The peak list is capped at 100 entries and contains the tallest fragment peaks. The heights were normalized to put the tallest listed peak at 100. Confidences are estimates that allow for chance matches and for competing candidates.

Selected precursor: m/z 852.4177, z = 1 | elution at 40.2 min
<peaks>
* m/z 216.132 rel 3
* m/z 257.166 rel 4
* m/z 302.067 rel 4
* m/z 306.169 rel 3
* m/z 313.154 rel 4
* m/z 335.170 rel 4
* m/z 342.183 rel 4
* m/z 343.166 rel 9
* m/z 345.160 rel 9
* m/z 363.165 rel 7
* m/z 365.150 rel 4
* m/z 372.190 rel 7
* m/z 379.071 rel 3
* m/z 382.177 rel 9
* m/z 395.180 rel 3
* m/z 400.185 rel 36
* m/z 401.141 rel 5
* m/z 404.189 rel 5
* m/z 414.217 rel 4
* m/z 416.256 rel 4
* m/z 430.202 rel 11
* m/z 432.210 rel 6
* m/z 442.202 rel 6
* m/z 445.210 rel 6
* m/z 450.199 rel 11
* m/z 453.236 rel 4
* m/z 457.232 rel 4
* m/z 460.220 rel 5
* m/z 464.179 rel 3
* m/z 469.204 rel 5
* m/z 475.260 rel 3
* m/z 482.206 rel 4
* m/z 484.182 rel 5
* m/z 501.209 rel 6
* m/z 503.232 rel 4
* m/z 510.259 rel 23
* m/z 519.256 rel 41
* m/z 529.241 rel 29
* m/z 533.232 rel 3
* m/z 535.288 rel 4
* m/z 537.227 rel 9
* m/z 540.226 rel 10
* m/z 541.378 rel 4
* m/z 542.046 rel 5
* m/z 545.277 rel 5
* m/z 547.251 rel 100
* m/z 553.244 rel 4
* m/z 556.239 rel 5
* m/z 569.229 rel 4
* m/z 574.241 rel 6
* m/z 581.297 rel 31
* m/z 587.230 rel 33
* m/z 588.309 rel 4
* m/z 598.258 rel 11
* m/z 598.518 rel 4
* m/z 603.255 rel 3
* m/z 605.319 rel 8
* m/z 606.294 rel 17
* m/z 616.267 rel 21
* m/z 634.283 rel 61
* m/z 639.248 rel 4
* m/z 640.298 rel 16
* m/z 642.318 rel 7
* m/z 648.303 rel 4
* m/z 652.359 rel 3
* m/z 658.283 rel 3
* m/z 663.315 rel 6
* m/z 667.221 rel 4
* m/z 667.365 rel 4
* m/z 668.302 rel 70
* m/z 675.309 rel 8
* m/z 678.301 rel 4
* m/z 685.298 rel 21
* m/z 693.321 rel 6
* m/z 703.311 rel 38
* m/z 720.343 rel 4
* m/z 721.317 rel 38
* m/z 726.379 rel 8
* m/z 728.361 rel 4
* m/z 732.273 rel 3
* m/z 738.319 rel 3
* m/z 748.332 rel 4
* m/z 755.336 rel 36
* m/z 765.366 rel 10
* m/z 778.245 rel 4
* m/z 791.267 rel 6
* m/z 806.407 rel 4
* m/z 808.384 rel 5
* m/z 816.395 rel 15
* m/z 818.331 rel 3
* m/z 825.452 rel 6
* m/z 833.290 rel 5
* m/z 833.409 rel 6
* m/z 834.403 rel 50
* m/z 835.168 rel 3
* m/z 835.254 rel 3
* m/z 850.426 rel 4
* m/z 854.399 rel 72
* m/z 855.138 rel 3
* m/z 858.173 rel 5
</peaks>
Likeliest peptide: SPSAGFSSL
Confidence in the match: 0.99
Modified residues: none | Calculated mass: 851.4025 Da | Precursor error: +9.3 ppm | Explained intensity: 47% | Backbone bonds with an ion: 7 of 8 | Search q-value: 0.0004 | Organism: Homo sapiens | Precursor neutral mass: 851.410 Da | Order taken from the database: P2-S3
Ion assignments: 306.169 [y3] | 313.154 [int PSAG] | 343.166 [b4] | 363.165 [int SAGF] | 372.190 [a5] | 382.177 [b5-18] | 400.185 [b5] | 453.236 [y4] | 460.220 [int PSAGF] | 510.259 [y5] | 519.256 [a6] | 529.241 [b6-18] | 547.251 [b6] | 581.297 [y6] | 606.294 [a7] | 616.267 [b7-18] | 634.283 [b7] | 693.321 [a8] | 703.311 [b8-18] | 721.317 [b8] | 765.366 [y8] | 834.403 [parent-18]

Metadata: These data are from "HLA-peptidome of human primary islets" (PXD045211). The sample originates from Homo sapiens. No protease digestion was performed before the peptides were measured. The peptides were measured on timsTOF SCP.